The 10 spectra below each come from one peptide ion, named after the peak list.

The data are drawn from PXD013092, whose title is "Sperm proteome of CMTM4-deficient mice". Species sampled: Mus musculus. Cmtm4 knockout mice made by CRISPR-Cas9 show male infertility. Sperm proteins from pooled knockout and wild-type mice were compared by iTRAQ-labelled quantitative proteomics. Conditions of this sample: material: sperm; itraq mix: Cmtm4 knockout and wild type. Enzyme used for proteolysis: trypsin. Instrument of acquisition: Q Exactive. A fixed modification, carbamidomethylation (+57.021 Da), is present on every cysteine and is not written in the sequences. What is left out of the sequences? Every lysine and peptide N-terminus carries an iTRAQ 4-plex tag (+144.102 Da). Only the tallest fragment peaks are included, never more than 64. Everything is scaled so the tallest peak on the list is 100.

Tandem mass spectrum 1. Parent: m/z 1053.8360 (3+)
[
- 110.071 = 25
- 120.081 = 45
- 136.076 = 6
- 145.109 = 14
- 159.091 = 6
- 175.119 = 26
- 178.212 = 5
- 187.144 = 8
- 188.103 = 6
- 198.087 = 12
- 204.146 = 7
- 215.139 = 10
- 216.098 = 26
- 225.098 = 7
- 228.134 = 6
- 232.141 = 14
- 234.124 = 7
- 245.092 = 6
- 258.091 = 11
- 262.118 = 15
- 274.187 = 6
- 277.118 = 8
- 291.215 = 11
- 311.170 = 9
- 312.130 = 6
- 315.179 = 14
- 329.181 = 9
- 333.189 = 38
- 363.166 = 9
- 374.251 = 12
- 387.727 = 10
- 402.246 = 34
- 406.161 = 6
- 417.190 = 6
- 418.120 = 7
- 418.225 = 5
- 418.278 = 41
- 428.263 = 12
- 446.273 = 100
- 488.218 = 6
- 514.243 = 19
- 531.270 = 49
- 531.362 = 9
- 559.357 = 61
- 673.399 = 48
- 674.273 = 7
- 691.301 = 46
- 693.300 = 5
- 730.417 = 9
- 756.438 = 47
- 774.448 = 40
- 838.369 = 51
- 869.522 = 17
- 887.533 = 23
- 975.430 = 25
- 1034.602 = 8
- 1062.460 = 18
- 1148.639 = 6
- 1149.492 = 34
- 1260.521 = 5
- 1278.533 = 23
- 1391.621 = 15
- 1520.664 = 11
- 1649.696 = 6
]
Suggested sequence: STLINTLFNTNFEELESSHFCPCVR [confident, 99%]
Annotated peaks:
mz,ion
110.071,imm. H
120.081,imm. F
145.109,tag ion
175.119,y1
187.144,internal-TL-28
188.103,internal-NT-28
198.087,internal-NT-18
204.146,a1
215.139,internal-TL
216.098,internal-NT
225.098,internal-SH
228.134,internal-IN
232.141,b1
234.124,internal-FN-28
258.091,internal-CP
262.118,internal-FN
274.187,y2
277.118,internal-FE
311.170,internal-INT-18
312.130,internal-SSH
315.179,b2-18
329.181,internal-INT
333.189,b2
363.166,internal-FNT
406.161,internal-FEE
417.190,y3-17
418.120,internal-CPC
418.278,a3
428.263,b3-18
446.273,b3
488.218,y7(2+)
514.243,y4-17
531.270,y4
531.362,a4
559.357,b4
673.399,b5
674.273,y5-17
691.301,y5
756.438,b6-18
774.448,b6
838.369,y6
869.522,b7-18
887.533,b7
975.430,y7
1034.602,b8
1062.460,y8
1148.639,b9
1149.492,y9
1260.521,y10-18
1278.533,y10
1391.621,y11
1520.664,y12
1649.696,y13

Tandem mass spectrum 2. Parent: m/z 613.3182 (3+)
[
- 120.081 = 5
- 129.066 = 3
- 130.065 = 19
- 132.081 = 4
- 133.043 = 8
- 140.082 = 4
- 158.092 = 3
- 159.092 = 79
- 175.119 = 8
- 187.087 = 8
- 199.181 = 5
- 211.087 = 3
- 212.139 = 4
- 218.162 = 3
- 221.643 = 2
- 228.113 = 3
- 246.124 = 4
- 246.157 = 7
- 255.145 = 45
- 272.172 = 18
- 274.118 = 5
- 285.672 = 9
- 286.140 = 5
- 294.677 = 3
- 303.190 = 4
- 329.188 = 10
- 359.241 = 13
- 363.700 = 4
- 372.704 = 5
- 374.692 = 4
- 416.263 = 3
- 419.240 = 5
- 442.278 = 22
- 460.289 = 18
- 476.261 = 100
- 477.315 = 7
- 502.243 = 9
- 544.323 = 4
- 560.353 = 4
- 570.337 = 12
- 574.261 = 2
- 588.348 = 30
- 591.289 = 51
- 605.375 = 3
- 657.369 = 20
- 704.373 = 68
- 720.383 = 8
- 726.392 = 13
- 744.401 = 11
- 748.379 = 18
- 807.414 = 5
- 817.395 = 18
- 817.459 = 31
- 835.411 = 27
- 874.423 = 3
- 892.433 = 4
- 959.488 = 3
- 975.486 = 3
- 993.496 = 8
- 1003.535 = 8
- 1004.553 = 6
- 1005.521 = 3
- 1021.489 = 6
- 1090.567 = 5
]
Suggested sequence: TLTQCSWLLDGFPR [confident, 99%]
Annotated peaks:
mz,ion
120.081,imm. F
133.043,imm. C(cam)
158.092,y1-17
159.092,imm. W
175.119,y1
218.162,a1
246.124,internal-SW-28
246.157,b1
255.145,y2-17
272.172,y2
274.118,internal-SW
286.140,internal-LDG
359.241,b2
419.240,y3
442.278,b3-18
460.289,b3
476.261,y4
560.353,a4
570.337,b4-18
574.261,y5-17
588.348,b4
591.289,y5
704.373,y6
720.383,a5
748.379,b5
807.414,a6
817.395,b6-18
817.459,y7
835.411,b6
993.496,a7
1003.535,y8
1021.489,b7
1090.567,y9

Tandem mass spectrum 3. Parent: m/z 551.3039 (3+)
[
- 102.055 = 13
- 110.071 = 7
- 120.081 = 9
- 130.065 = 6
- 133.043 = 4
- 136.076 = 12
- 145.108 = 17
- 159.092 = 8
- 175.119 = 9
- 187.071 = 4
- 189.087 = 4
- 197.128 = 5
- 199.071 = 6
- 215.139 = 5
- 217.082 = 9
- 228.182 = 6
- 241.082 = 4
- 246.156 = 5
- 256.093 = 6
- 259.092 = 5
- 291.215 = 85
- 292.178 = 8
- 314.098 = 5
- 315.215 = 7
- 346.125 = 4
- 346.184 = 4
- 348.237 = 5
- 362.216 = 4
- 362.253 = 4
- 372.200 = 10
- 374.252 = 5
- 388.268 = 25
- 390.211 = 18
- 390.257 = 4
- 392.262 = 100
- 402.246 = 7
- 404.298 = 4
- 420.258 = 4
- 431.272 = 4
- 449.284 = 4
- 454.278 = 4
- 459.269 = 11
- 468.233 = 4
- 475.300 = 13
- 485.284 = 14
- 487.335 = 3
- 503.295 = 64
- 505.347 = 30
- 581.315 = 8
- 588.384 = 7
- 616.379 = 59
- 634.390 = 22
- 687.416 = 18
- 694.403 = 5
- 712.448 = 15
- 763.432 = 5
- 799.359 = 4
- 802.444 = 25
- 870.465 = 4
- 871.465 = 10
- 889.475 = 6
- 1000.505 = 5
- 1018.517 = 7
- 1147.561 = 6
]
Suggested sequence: SGTLLADSEEITK [confident, 99%]
Annotated peaks:
mz,ion
102.055,imm. E
145.108,tag ion
187.071,internal-AD
189.087,internal-SE-28
197.128,internal-TL-18
199.071,internal-SE-18
215.139,internal-TL
217.082,internal-SE
241.082,internal-EE-18
259.092,internal-EE
291.215,y1
346.125,internal-SEE
362.216,a3
372.200,b3-18
374.252,y2-18
390.211,b3
392.262,y2
475.300,a4
485.284,b4-18
487.335,y3-18
503.295,b4
505.347,y3
588.384,a5
616.379,b5
634.390,y4
687.416,b6
763.432,y5
802.444,b7
871.465,b8-18
889.475,b8
1000.505,b9-18
1018.517,b9
1147.561,b10

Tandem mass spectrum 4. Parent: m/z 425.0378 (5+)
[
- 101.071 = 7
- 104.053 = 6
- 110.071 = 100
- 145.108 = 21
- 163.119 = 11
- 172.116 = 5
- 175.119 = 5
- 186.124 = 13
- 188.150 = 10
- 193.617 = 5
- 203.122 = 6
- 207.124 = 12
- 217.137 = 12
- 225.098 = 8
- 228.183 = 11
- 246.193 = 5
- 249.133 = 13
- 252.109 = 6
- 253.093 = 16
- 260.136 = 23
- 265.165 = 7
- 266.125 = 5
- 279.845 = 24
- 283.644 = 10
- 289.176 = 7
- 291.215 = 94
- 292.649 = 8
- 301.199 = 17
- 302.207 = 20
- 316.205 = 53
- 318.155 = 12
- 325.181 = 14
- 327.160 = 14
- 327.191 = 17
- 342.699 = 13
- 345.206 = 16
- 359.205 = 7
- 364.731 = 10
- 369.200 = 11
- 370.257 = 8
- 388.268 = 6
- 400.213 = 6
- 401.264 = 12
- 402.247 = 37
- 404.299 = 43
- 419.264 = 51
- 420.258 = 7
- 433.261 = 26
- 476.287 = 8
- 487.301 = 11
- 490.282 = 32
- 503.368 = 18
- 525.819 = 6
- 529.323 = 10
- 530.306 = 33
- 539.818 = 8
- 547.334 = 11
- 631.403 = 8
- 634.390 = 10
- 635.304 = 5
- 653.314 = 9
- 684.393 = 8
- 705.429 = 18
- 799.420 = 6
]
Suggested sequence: DVKPHNVMIDHQQK [confident, 99%]
Annotated peaks:
mz,ion
101.071,imm. Q
104.053,imm. M
110.071,imm. H
145.108,tag ion
225.098,internal-DH-28
252.109,internal-HN
253.093,internal-DH
260.136,b1
266.125,internal-HQ
289.176,b5(3+)
291.215,y1
316.205,b3(2+)
327.191,b6(3+)
342.699,y4(2+)
359.205,b2
364.731,b4(2+)
370.257,internal-KP
400.213,y5(2+)
401.264,y2-18
402.247,y2-17
433.261,b5(2+)
490.282,b6(2+)
529.323,y3-18
530.306,y3-17
539.818,b7(2+)
547.334,y3
631.403,b3
684.393,y4
799.420,y5

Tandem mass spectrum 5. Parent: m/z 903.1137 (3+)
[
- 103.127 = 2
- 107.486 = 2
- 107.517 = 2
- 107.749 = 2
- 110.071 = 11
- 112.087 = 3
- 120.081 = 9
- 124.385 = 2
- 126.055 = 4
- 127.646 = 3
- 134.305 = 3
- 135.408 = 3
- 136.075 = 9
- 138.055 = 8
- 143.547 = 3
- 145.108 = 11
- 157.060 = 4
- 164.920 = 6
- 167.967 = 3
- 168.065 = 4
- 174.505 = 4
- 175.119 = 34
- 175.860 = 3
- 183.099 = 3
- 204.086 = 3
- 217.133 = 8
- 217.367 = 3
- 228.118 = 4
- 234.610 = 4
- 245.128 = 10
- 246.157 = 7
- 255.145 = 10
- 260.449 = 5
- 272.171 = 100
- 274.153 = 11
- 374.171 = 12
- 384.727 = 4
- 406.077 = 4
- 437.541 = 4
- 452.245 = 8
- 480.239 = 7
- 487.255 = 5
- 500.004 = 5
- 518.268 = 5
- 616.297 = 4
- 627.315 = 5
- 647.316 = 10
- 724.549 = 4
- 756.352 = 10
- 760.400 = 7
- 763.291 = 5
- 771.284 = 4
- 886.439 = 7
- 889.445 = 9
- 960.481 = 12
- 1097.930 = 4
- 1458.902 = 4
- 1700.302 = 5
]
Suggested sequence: EPFELEAFYTNLHEVPYPDPR [fairly confident, 90%]
Annotated peaks:
mz,ion
110.071,imm. H
112.087,imm. R-17
120.081,imm. F
136.075,imm. Y
145.108,tag ion
175.119,y1
217.133,internal-PF-28
245.128,internal-PF
246.157,a1
255.145,y2-17
272.171,y2
274.153,b1
374.171,internal-PFE
487.255,internal-PFEL
518.268,b3
616.297,internal-PFELE
647.316,b4
760.400,b5
889.445,b6
960.481,b7

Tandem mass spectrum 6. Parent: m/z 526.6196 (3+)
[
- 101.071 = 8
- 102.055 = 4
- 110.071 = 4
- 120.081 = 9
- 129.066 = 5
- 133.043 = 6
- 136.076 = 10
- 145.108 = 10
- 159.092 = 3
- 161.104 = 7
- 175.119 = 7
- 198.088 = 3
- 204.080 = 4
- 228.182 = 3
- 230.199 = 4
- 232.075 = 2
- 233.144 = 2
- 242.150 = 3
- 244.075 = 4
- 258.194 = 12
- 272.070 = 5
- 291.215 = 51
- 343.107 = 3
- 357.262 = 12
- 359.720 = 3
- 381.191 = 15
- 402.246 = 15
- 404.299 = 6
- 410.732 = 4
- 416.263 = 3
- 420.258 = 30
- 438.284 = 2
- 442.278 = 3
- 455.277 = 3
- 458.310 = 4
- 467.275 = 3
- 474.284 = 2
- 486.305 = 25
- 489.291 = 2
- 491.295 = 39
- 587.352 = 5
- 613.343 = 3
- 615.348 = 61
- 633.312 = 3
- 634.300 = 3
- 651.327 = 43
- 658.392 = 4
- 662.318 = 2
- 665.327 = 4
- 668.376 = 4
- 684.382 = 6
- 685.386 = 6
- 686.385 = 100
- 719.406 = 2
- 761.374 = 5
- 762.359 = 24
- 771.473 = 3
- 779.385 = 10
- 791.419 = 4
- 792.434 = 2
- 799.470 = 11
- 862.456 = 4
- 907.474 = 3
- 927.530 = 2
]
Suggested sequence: LVEEAIQCAEK [confident, 99%]
Annotated peaks:
mz,ion
101.071,imm. Q
102.055,imm. E
133.043,imm. C(cam)
145.108,tag ion
204.080,internal-CA-28
230.199,a1
232.075,internal-CA
242.150,internal-IQ
258.194,b1
291.215,y1
357.262,b2
381.191,y5-18(2+)
402.246,y2-18
420.258,y2
458.310,a3
486.305,b3
491.295,y3
587.352,a4
615.348,b4
633.312,y4-18
634.300,y4-17
651.327,y4
658.392,a5
668.376,b5-18
686.385,b5
761.374,y5-18
762.359,y5-17
771.473,a6
779.385,y5
799.470,b6
927.530,b7

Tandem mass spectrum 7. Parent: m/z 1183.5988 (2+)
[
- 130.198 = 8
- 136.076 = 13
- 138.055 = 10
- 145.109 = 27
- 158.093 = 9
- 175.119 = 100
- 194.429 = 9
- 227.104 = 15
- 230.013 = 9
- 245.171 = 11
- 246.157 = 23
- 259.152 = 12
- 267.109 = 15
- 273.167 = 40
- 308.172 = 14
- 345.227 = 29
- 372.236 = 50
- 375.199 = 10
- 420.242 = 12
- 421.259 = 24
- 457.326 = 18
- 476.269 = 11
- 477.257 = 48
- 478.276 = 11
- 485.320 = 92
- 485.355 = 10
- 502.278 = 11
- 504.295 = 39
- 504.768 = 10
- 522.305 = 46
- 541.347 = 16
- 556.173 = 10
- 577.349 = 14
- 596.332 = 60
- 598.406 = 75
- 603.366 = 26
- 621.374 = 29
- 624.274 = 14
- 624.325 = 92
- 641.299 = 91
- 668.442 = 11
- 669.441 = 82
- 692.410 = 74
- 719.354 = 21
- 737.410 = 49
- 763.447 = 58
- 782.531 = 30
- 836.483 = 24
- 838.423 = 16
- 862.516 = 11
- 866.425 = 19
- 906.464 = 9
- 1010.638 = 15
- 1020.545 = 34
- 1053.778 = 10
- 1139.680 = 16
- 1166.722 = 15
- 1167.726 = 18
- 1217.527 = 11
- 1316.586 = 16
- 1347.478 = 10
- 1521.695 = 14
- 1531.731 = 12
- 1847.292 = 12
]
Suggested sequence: QFGFIVLTTSAGIMDHEEAR [confident, 99%]
Annotated peaks:
mz,ion
145.109,tag ion
158.093,y1-17
175.119,y1
245.171,a1
246.157,y2
273.167,b1
375.199,y3
477.257,b3
596.332,a4
624.274,y5-17
624.325,b4
641.299,y5
737.410,b5
836.483,b6
1316.586,y12

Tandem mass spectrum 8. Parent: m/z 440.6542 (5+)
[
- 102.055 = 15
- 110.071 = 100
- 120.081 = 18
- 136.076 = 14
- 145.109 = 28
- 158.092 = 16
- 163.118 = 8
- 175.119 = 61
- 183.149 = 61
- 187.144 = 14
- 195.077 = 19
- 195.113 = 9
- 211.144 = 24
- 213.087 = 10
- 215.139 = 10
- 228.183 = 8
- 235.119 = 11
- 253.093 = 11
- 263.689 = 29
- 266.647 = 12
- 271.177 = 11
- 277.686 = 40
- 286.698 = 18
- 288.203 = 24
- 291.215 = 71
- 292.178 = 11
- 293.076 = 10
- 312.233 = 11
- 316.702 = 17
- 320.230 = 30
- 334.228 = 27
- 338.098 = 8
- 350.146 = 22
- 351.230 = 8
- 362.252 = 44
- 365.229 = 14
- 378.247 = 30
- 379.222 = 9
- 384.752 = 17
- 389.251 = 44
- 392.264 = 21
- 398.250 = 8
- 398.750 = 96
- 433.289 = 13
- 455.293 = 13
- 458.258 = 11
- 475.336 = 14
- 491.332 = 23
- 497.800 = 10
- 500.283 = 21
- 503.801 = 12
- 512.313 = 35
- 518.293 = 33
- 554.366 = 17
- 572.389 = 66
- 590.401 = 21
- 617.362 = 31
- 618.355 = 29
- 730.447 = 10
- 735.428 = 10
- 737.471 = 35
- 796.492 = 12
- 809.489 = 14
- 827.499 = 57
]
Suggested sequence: KHLEINPDHPIVETLR [confident, 99%]
Annotated peaks:
mz,ion
102.055,imm. E
110.071,imm. H
145.109,tag ion
158.092,y1-17
175.119,y1
183.149,internal-PI-28
187.144,internal-TL-28
211.144,internal-PI
213.087,internal-PD
215.139,internal-TL
235.119,internal-HP
253.093,internal-DH
271.177,y2-17
277.686,b2(2+)
288.203,y2
334.228,b3(2+)
350.146,internal-PDH
389.251,y3
398.750,b4(2+)
455.293,b5(2+)
458.258,b9(3+)
500.283,y4-18
503.801,b6-17(2+)
512.313,b6(2+)
518.293,y4
554.366,b2
617.362,y5
618.355,b8(2+)
730.447,y6
796.492,b4
809.489,y7-18
827.499,y7

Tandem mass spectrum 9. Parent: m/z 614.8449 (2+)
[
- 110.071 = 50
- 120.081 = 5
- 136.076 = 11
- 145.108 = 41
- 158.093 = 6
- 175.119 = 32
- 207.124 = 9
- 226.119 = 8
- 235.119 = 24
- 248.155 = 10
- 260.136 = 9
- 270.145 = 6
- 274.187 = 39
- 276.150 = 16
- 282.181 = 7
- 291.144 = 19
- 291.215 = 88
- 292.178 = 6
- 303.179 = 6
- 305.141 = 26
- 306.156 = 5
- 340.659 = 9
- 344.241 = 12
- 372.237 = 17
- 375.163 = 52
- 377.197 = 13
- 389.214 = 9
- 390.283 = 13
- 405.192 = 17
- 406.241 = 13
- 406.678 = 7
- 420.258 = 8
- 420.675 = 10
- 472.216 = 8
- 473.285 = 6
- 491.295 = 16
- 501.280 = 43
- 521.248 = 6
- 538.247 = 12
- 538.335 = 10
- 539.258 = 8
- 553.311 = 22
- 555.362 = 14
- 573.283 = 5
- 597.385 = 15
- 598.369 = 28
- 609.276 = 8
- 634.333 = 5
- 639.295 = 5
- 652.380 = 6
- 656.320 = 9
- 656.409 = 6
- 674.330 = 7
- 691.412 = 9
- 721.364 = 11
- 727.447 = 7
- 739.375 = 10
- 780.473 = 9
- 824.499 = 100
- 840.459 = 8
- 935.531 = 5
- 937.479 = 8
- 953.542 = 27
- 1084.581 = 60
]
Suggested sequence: MEPATPLAVR [confident, 99%]
Annotated peaks:
mz,ion
145.108,tag ion
158.093,y1-17
175.119,y1
248.155,a1
270.145,internal-PAT
274.187,y2
276.150,b1
282.181,internal-PLA
377.197,a2
405.192,b2
538.335,y5-17
555.362,y5
573.283,b4
656.320,b5-18
656.409,y6
674.330,b5
727.447,y7
824.499,y8
935.531,y9-18
953.542,y9

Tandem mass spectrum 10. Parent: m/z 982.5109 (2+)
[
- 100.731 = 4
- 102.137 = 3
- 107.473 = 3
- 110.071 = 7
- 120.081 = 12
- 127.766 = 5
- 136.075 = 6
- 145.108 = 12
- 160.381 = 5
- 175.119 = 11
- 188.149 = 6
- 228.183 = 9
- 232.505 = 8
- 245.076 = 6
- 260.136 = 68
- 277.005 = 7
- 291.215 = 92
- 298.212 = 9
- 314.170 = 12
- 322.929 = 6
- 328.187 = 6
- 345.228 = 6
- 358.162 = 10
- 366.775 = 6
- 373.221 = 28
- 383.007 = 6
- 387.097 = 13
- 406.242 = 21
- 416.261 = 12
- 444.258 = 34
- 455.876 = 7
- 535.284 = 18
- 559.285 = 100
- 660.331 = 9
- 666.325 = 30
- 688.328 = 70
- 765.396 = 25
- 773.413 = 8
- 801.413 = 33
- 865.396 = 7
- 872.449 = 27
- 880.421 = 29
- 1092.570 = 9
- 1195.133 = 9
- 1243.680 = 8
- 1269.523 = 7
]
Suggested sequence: DLADELALVDVMEDK [confident, 99%]
Annotated peaks:
mz,ion
145.108,tag ion
245.076,internal-DE
260.136,b1
291.215,y1
298.212,internal-LAL
314.170,internal-ELA
328.187,internal-LVD
345.228,a2
358.162,internal-DEL
373.221,b2
406.242,y2
416.261,a3
444.258,b3
535.284,y3
559.285,b4
660.331,a5
666.325,y4
688.328,b5
765.396,y5
773.413,a6
801.413,b6
872.449,b7
880.421,y6
1092.570,y8